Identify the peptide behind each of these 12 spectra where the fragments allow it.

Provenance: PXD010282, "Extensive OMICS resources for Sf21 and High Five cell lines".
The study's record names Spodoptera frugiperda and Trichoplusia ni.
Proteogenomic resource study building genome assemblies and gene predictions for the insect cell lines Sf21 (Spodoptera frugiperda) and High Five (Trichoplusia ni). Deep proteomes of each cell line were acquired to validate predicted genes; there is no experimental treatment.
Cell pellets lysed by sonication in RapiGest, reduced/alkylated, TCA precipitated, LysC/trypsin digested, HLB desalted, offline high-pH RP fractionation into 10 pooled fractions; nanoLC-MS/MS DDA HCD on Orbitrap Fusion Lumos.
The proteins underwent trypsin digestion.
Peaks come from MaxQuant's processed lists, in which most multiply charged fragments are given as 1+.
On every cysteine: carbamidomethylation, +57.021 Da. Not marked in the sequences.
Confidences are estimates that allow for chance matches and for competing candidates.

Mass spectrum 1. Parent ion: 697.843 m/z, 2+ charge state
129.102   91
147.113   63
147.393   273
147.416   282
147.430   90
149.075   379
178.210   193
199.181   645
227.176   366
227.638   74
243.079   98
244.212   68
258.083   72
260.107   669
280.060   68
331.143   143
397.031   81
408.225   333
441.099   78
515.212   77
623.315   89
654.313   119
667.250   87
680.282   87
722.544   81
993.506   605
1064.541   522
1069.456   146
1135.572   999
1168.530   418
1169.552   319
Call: MQAASQQEIGGFK
Estimated confidence: 0.90
Modified residues: none | Calculated monoisotopic mass: 1393.6660 Da | Intensity explained: 47% | Bond coverage: 5 of 12 | Protein's organism: Trichoplusia ni | Order not shown by the fragments: M1-Q2, S5-I9, G10-F12
Explained peaks: y(1)-H2O 129.10; y(1) 147.11; b(2)-NH3 243.08; b(2) 260.11; b(3) 331.14; y(4) 408.23; y(12)-H2O++ 623.32; y(9) 993.51; y(10) 1064.54; y(11) 1135.57

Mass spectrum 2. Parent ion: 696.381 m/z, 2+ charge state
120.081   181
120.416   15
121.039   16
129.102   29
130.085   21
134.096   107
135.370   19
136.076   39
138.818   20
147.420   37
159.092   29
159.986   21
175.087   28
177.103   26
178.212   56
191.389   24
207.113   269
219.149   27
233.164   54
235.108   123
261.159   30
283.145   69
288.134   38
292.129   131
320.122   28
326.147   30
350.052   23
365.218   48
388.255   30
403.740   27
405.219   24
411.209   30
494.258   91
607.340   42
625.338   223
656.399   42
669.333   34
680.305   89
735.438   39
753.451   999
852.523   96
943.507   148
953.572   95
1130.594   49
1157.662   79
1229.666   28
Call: SFGFTVPPAVELK
Estimated confidence: 0.99
Modified residues: none | Calculated monoisotopic mass: 1390.7497 Da | Intensity explained: 61% | Bond coverage: 6 of 12 | Order not shown by the fragments: S1-F2, P8-K13
Explained peaks: immonium F 120.08; y(1)-H2O 129.10; y(1)-NH3 130.09; a(2) 207.11; b(2) 235.11; b(3) 292.13; int VPPA 365.22; int PPAVE 494.26; y(6) 656.40; y(7)-H2O 735.44; y(7) 753.45; y(8) 852.52; y(9) 953.57; y(11) 1157.66

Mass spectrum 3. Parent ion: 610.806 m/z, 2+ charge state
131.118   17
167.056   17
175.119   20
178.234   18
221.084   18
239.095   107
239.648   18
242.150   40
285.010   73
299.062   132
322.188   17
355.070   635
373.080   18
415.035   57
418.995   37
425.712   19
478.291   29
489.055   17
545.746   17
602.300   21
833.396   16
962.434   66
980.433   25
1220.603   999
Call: LQEEQDRFR
Estimated confidence: 0.90
Modified residues: none | Calculated monoisotopic mass: 1219.5945 Da | Intensity explained: 50% | Bond coverage: 5 of 8 | Order not shown by the fragments: L1-Q2, E4-D6
Explained peaks: y(1) 175.12; b(2) 242.15; y(2) 322.19; y(6)++ 425.71; y(3) 478.29; y(8)-NH3++ 545.75; y(6)-NH3 833.40; y(7)-NH3 962.43; p 1220.60

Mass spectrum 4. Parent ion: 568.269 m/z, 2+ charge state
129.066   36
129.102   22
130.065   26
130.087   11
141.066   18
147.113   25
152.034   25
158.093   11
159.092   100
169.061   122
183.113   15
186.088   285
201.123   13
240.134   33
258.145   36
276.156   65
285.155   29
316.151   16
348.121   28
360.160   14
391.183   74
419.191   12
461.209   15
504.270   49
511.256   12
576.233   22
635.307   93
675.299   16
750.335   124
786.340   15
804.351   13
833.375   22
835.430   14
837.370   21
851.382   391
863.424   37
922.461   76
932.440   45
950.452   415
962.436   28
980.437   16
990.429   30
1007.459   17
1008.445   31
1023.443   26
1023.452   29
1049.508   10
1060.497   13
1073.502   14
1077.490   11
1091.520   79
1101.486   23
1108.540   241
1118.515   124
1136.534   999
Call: GQVTDMLDEK
Estimated confidence: 0.99
Modified residues: none | Calculated monoisotopic mass: 1134.5227 Da | Intensity explained: 47% | Bond coverage: 8 of 9 | Protein's organism: Trichoplusia ni | Order not shown by the fragments: G1-Q2
Explained peaks: y(1)-H2O 129.10; y(1)-NH3 130.09; y(1) 147.11; a(2) 158.09; b(2)-NH3 169.06; int VT-H2O 183.11; b(2) 186.09; int VT 201.12; y(2)-H2O 258.15; y(2) 276.16; b(3) 285.16; int VTD 316.15; int TDM 348.12; int DML 360.16; y(3) 391.18; int TDML 461.21; y(4) 504.27; y(5) 635.31; y(6) 750.34; y(7)-H2O 833.38; y(7) 851.38; y(8)-H2O 932.44; y(8) 950.45; y(9)-H2O 1060.50

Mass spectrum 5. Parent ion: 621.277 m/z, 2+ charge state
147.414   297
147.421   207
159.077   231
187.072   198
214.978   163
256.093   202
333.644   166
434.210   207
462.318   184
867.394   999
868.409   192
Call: DASTPNM(+15.99)SQFK
Estimated confidence: 0.60
Explained peaks: a(2) 159.08; b(2) 187.07; b(3)-H2O 256.09; y(7)++ 434.21; y(7) 867.39

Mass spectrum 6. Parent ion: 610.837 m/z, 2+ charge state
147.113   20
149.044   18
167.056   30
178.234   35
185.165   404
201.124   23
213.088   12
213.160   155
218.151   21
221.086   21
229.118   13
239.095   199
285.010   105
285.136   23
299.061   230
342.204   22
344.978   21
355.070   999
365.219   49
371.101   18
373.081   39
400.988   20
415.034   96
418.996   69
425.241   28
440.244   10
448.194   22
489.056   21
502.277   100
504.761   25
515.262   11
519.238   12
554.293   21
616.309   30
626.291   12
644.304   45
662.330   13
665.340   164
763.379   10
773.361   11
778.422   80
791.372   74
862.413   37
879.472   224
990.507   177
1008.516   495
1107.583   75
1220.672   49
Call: LVETIYHFAK
Estimated confidence: 0.99
Modified residues: none | Calculated monoisotopic mass: 1219.6601 Da | Intensity explained: 51% | Bond coverage: 9 of 9 | Order not shown by the fragments: none
Explained peaks: y(1) 147.11; a(2) 185.17; y(2)-NH3 201.12; b(2) 213.16; y(2) 218.15; int VE 229.12; int HF 285.14; b(3) 342.20; y(3) 365.22; b(4)-H2O 425.24; y(7)++ 440.24; int YHF 448.19; y(4) 502.28; y(8)++ 504.76; int TIYH 515.26; int YHFA 519.24; y(9)++ 554.29; y(5) 665.34; y(6) 778.42; y(7) 879.47; y(8)-H2O 990.51; y(8) 1008.52; y(9) 1107.58; p 1220.67

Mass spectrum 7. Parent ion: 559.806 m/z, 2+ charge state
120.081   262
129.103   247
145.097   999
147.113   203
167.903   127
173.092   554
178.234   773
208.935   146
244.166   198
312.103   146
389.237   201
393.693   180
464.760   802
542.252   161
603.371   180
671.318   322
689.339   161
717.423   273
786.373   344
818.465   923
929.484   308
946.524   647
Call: TAQTNLTIEK
Estimated confidence: 0.99
Modified residues: none | Calculated monoisotopic mass: 1117.5979 Da | Intensity explained: 65% | Bond coverage: 6 of 9 | Protein's organism: Trichoplusia ni | Order not shown by the fragments: T1-A2, L6-T7, I8-E9
Explained peaks: y(1)-H2O 129.10; a(2) 145.10; y(1) 147.11; b(2) 173.09; y(3) 389.24; y(8)-H2O++ 464.76; y(5) 603.37; y(6) 717.42; y(7) 818.47; y(8)-NH3 929.48; y(8) 946.52

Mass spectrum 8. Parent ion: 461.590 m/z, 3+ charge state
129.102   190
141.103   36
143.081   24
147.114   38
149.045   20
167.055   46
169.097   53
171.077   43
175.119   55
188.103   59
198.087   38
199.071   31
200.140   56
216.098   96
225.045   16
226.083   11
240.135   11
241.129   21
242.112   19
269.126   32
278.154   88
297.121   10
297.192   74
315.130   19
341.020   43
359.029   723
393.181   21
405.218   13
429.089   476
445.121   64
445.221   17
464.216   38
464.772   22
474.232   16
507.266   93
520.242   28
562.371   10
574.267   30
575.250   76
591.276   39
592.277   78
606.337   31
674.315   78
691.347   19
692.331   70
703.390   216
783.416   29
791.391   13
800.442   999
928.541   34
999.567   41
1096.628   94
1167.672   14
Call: NTAPAKPPVANFR
Estimated confidence: 0.99
Modified residues: none | Calculated monoisotopic mass: 1381.7466 Da | Intensity explained: 47% | Bond coverage: 9 of 12 | Protein's organism: Trichoplusia ni | Order not shown by the fragments: N1-T2, A10-F12
Explained peaks: int AP-CO 141.10; int AP 169.10; y(1) 175.12; a(2) 188.10; b(2)-H2O 198.09; b(2)-NH3 199.07; int AK 200.14; b(2) 216.10; int APA 240.14; b(3)-H2O 269.13; int PAK 297.19; y(8)++ 464.77; y(4) 507.27; y(5) 606.34; y(6) 703.39; y(7)-NH3 783.42; y(7) 800.44; y(8) 928.54; y(9) 999.57; y(10) 1096.63; y(11) 1167.67

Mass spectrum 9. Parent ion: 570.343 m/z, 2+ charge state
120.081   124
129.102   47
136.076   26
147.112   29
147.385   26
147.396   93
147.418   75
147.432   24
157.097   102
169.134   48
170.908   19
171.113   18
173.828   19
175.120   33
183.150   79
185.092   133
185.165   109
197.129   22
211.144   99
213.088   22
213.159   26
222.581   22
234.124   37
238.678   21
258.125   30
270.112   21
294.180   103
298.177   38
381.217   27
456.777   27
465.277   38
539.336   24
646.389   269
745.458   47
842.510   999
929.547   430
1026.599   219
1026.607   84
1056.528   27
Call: IPSPVGTLLSR
Estimated confidence: 0.99
Modified residues: none | Calculated monoisotopic mass: 1138.6710 Da | Intensity explained: 72% | Bond coverage: 6 of 10 | Order not shown by the fragments: G6-S10
Explained peaks: int VG-CO 129.10; int VG 157.10; int PV-CO 169.13; y(1) 175.12; a(2) 183.15; int PS 185.09; int PV 197.13; b(2) 211.14; b(3) 298.18; y(9)++ 465.28; y(6) 646.39; y(7) 745.46; y(8) 842.51; y(9) 929.55; y(10) 1026.60

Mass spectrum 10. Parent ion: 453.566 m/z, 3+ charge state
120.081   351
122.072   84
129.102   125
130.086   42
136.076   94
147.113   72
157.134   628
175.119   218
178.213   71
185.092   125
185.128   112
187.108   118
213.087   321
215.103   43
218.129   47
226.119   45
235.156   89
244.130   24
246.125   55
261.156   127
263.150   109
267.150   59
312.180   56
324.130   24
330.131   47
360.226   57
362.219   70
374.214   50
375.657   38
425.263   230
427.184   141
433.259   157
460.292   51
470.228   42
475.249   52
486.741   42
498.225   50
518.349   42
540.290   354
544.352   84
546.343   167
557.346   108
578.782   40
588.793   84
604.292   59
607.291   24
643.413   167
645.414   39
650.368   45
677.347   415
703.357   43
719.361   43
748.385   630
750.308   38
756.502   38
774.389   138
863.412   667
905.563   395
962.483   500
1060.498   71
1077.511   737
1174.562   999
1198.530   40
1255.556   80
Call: AIPDVDAHDLHR
Estimated confidence: 0.99
Modified residues: none | Calculated monoisotopic mass: 1357.6739 Da | Intensity explained: 63% | Bond coverage: 10 of 11 | Order not shown by the fragments: A1-I2
Explained peaks: a(2) 157.13; y(1) 175.12; int PD-CO 185.09; b(2) 185.13; int DV-CO 187.11; int PD 213.09; int DV 215.10; y(2) 312.18; int DAH 324.13; int DVD 330.13; y(3) 425.26; int PDVD 427.18; y(4) 540.29; y(10)-H2O++ 578.78; y(5) 677.35; y(6) 748.39; y(7) 863.41; y(8) 962.48; y(9) 1077.51; y(10) 1174.56

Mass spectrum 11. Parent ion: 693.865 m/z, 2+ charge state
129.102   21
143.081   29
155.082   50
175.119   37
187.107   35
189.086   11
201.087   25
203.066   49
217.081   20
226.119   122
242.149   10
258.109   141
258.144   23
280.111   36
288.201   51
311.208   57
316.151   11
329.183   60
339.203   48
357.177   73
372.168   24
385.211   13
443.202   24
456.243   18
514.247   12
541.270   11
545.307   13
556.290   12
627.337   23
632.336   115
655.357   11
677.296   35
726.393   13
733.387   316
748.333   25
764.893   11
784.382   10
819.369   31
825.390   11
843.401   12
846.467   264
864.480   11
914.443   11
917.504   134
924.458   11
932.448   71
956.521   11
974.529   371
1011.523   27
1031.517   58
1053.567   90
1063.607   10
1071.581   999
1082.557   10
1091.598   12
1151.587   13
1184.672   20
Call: SDLPGALTSQEIR
Estimated confidence: 0.99
Modified residues: none | Calculated monoisotopic mass: 1385.7151 Da | Intensity explained: 76% | Bond coverage: 10 of 12 | Protein's organism: Trichoplusia ni | Order not shown by the fragments: S1-D2, Q10-E11
Explained peaks: int PG 155.08; y(1) 175.12; int TS 189.09; b(2) 203.07; int PGA 226.12; int GAL 242.15; int QE 258.11; y(2) 288.20; b(3) 316.15; int LPGA 339.20; b(6) 541.27; y(4) 545.31; y(5) 632.34; y(6) 733.39; y(7) 846.47; y(8) 917.50; y(9)-H2O 956.52; y(9) 974.53; y(10)-H2O 1053.57; y(10) 1071.58; y(11) 1184.67

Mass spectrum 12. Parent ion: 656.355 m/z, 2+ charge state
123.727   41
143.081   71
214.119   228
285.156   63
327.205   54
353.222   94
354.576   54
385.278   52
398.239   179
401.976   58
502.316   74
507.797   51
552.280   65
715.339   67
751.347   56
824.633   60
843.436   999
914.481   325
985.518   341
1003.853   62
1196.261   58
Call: AAALAAPEDAGARK
Estimated confidence: 0.90
Modified residues: none | Calculated monoisotopic mass: 1310.6943 Da | Intensity explained: 77% | Bond coverage: 6 of 13 | Protein's organism: Trichoplusia ni | Order not shown by the fragments: P7-D9, A10-K14
Explained peaks: b(2) 143.08; b(3) 214.12; b(4) 327.21; int LAAP 353.22; b(5) 398.24; y(5) 502.32; y(8) 843.44; y(9) 914.48; y(10) 985.52